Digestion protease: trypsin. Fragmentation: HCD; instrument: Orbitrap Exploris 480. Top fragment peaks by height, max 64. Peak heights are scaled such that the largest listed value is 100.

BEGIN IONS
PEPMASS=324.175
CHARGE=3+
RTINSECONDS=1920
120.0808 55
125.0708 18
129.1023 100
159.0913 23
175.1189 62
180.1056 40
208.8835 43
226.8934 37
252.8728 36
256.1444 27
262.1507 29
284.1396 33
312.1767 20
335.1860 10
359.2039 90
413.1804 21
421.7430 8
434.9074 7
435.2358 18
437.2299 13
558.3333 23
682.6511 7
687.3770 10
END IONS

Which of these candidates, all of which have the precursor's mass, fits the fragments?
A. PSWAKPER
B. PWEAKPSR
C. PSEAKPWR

PWEAKPSR, option B. Matched b and y ions stand at 2 for A, 9 for B and 2 for C.

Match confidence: near certain, 99%
Peak annotations: W immonium 159.0913, y1 175.1189, y3 2+ 180.1056, a2 256.1444, y2 262.1507, b2 284.1396, y6-H2O 2+ 335.1860, y3 359.2039, b3 413.1804, y7 2+ 437.2299, y5 558.3333, y6 687.3770